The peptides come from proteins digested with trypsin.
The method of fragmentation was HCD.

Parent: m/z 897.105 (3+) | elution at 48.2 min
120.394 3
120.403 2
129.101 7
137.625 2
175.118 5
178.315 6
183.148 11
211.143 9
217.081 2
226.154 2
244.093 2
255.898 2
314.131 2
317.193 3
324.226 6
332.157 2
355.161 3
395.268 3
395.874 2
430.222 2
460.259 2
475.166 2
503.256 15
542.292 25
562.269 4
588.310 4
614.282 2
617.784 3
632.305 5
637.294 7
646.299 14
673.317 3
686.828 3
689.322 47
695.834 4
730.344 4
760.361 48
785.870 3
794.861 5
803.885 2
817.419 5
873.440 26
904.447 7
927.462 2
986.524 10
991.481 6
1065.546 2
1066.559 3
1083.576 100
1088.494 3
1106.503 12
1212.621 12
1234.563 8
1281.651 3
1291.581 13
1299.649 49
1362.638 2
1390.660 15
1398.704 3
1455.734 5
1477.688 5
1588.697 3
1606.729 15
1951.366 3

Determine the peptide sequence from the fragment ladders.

Since the precursor at m/z 897.105 has charge 3+, its neutral mass is 2688.293 Da.

y ions read from the C-terminal end; the starting point is water plus a proton (19.018):
y1 175.118: +156.100 = R
y3 317.193: +142.075 = perhaps A + A
y? 503.256: +186.063 = a gap consistent with W, or A + D, or E + G
y? 632.305: +129.049 = E
y? 689.322: +57.017 = G
y? 760.361: +71.039 = A
y? 873.440: +113.079 = L/I
y? 986.524: +113.084 = L/I
y? 1083.576: +97.052 = P
y? 1212.621: +129.045 = E
y? 1299.649: +87.028 = S
y? 1398.704: +99.055 = V
y? 1455.734: +57.030 = G
From the end of the y ladder to the whole peptide (MH+): 1233.57 = residues left unassigned

b ions in order from the N-terminus, measured from a proton (1.007):
b2 226.154: +225.147 = a gap consistent with K + P
b4 460.259: +234.105 = a gap consistent with A + Y, or F + S, or H + P
b? 588.310: +128.051 = a gap consistent with Q, or A + G
b? 817.419: +229.109 = a gap consistent with Q + T
b? 904.447: +87.028 = S
b? 991.481: +87.034 = S
b? 1106.503: +115.022 = D
b? 1234.563: +128.060 = Q
b? 1291.581: +57.018 = G
b? 1390.660: +99.079 = V
b? 1477.688: +87.028 = S
b? 1606.729: +129.041 = E

So far the sequence reads <gap 225.147><gap 234.105><gap 128.051><gap 229.109>SSDQGVSEPLLAGE<gap 186.063><gap 142.075>R, with masses in place of the unread parts. L = Leu or Ile.

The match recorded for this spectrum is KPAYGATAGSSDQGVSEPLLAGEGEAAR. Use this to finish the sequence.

225.147 Da is KP, whose residues add up to 225.148.
234.105 Da is AY, whose residues add up to 234.100.
128.051 Da is GA, whose residues add up to 128.059.
229.109 Da is TAG, whose residues add up to 229.106.
186.063 Da is GE, whose residues add up to 186.064.
142.075 Da is AA, whose residues add up to 142.074.
The whole peptide comes to 2688.299 Da, against 2688.293 measured.

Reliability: firm, 99%
Assignments:
175.118,y1
183.148,int(PL-CO)
211.143,int(PL)
217.081,int(SE)
226.154,b2
244.093,int(DQ)
317.193,y3
324.226,int(PLL)
460.259,b4
503.256,y5
542.292,y11^2+
588.310,b6
614.282,y6-H2O
617.784,b13^2+
632.305,y6
637.294,b14-H2O^2+
646.299,b14^2+
686.828,b15-H2O^2+
689.322,y7
695.834,b15^2+
730.344,b16-H2O^2+
760.361,y8
794.861,b17-H2O^2+
817.419,b9
873.440,y9
904.447,b10
986.524,y10
991.481,b11
1066.559,y11-NH3
1083.576,y11
1088.494,b12-H2O
1106.503,b12
1212.621,y12
1234.563,b13
1281.651,y13-H2O
1291.581,b14
1299.649,y13
1390.660,b15
1398.704,y14
1455.734,y15
1477.688,b16
1588.697,b17-H2O
1606.729,b17